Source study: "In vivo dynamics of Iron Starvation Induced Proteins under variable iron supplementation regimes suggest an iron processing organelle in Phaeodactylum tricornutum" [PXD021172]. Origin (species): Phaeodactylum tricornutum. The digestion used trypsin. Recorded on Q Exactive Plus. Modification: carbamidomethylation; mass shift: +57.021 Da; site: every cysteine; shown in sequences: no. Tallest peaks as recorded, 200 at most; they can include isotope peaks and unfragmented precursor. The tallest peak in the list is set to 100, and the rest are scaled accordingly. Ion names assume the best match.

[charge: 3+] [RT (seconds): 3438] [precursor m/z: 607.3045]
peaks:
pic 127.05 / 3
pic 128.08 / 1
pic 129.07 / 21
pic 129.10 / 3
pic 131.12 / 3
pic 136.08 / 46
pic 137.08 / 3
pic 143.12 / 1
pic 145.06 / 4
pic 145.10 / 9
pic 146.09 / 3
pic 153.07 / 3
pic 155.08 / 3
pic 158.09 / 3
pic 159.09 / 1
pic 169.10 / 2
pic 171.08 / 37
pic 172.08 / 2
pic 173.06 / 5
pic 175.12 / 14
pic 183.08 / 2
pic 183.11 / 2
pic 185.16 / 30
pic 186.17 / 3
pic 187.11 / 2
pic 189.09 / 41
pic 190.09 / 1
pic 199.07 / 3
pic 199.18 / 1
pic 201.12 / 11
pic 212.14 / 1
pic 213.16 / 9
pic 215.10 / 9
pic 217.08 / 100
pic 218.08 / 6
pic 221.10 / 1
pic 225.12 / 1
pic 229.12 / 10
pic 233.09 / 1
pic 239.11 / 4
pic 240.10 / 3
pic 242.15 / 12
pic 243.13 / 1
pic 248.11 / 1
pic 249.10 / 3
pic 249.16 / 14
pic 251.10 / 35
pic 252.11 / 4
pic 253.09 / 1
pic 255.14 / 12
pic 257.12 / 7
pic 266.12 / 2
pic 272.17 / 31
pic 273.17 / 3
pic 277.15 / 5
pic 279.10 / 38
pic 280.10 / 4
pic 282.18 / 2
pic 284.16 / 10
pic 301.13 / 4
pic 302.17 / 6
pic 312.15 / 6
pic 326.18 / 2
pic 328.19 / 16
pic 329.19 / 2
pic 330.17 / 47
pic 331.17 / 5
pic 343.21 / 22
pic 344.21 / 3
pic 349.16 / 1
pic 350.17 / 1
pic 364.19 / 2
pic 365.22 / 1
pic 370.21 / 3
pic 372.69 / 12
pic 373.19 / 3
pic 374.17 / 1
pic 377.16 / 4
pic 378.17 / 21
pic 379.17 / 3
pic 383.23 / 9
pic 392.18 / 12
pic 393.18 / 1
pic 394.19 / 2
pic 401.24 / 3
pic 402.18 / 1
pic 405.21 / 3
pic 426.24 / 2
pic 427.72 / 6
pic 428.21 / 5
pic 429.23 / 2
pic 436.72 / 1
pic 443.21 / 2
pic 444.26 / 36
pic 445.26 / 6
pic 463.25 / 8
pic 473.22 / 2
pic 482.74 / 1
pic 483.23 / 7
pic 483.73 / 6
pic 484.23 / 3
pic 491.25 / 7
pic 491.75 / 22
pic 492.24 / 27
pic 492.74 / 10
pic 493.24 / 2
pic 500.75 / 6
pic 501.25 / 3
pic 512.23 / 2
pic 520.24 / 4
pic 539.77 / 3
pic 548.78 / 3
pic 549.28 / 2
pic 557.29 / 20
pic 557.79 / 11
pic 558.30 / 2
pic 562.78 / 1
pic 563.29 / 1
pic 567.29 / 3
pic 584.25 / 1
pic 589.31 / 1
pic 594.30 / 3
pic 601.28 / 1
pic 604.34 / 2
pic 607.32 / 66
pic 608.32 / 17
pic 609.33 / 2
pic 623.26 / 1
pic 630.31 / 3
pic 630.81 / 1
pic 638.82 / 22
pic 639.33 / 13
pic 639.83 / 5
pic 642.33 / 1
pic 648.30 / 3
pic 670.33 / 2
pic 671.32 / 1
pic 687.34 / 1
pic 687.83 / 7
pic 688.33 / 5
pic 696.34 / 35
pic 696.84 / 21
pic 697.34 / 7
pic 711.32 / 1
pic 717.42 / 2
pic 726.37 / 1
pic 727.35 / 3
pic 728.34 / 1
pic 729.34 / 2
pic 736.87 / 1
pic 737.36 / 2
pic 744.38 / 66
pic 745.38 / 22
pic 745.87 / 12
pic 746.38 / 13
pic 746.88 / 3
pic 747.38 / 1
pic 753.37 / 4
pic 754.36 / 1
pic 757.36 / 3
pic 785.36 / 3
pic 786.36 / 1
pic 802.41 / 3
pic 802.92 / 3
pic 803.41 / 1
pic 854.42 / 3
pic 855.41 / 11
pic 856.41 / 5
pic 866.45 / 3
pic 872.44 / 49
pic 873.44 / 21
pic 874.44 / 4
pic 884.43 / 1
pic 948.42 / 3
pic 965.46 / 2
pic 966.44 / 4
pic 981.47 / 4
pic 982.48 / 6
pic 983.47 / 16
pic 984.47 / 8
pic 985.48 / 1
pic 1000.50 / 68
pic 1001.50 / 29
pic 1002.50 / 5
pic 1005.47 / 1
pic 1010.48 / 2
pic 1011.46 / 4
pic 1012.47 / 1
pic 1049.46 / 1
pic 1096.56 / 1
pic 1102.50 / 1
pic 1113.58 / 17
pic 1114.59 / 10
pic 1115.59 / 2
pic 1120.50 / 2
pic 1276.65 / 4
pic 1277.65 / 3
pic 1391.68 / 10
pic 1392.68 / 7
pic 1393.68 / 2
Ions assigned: 175.12 = y1 +R; 272.17 = y2 +P; 343.21 = y3 +A; 444.26 = y4 +T; 744.38 = y6 +HY; 372.69 = y6^2+; 872.44 = y7 +Q; 436.72 = y7^2+; 1000.50 = y8 +Q; 500.75 = y8^2+; 1113.58 = y9 +I; 557.29 = y9^2+; 1276.65 = y10 +Y; 638.82 = y10^2+; 1391.68 = y11 +D; 696.34 = y11^2+; 745.87 = y12^2+ +V; 802.41 = y13^2+ +L; 217.08 = b2 +TD; 330.17 = b3 +L; 429.23 = b4 +V; 158.09 = y1-NH3; 255.14 = y2-NH3; 326.18 = y3-NH3; 426.24 = y4-H2O; 589.31 = y5-H2O; 726.37 = y6-H2O; 727.35 = y6-NH3; 854.42 = y7-H2O; 855.41 = y7-NH3; 427.72 = y7-H2O^2+; 982.48 = y8-H2O; 983.47 = y8-NH3; 491.75 = y8-H2O^2+; 492.24 = y8-NH3^2+; 1096.56 = y9-NH3; 548.78 = y9-NH3^2+; 630.31 = y10-NH3^2+; 687.34 = y11-H2O^2+; 687.83 = y11-NH3^2+; 736.87 = y12-H2O^2+; 737.36 = y12-NH3^2+; 199.07 = b2-H2O; 312.15 = b3-H2O; 189.09 = a2; 302.17 = a3; 401.24 = a4; 169.10 = AP internal; 185.16 = LV-CO internal; 187.11 = VD-CO internal; 201.12 = DL-CO internal; 213.16 = LV internal; 215.10 = VD internal; 229.12 = DL internal; 242.15 = IQ internal; 249.16 = YI-CO internal; 251.10 = DY-CO internal; 257.12 = QQ internal; 266.12 = QH internal; 277.15 = YI internal; 279.10 = DY internal; 301.13 = HY internal; 328.19 = DLV internal; 370.21 = IQQ internal; 378.17 = VDY internal; 392.18 = DYI internal; 394.19 = QQH internal; 402.18 = HYT internal; 405.21 = YIQ internal; 443.21 = DLVD internal; 491.25 = LVDY internal; 136.08 = imm. Y; 137.08 = imm. Y isotope; 186.17 = LV-CO internal isotope; 190.09 = a2 isotope; 218.08 = b2 isotope; 252.11 = DY-CO internal isotope; 273.17 = y2 isotope; 280.10 = DY internal isotope; 329.19 = DLV internal isotope; 331.17 = b3 isotope; 344.21 = y3 isotope; 373.19 = y6^2+ isotope; 379.17 = VDY internal isotope; 393.18 = DYI internal isotope; 445.26 = y4 isotope; 492.74 = y8-NH3^2+ isotope; 493.24 = y8-NH3^2+ 2nd isotope; 501.25 = y8^2+ isotope; 549.28 = y9-NH3^2+ isotope; 557.79 = y9^2+ isotope; 558.30 = y9^2+ 2nd isotope; 630.81 = y10-NH3^2+ isotope; 639.33 = y10^2+ isotope; 639.83 = y10^2+ 2nd isotope; 688.33 = y11-NH3^2+ isotope; 696.84 = y11^2+ isotope; 697.34 = y11^2+ 2nd isotope; 745.38 = y6 isotope; 746.38 = y12^2+ isotope; 746.88 = y12^2+ 2nd isotope; 747.38 = y12^2+ 3rd isotope; 802.92 = y13^2+ isotope; 803.41 = y13^2+ 2nd isotope; 856.41 = y7-NH3 isotope; 873.44 = y7 isotope; 874.44 = y7 2nd isotope; 984.47 = y8-NH3 isotope; 985.48 = y8-NH3 2nd isotope; 1001.50 = y8 isotope; 1002.50 = y8 2nd isotope; 1114.59 = y9 isotope; 1115.59 = y9 2nd isotope; 1277.65 = y10 isotope; 1392.68 = y11 isotope; 1393.68 = y11 2nd isotope
Call: TDLVDYIQQHYTAPR 0.99
Calculated mass: 1818.8901 Da | Error: +0.9 ppm | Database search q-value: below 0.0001 | From protein: Mitochondrial processing peptidase (PTTT1_LOCUS9758, A0A8J9S0U3) | Organism: Phaeodactylum tricornutum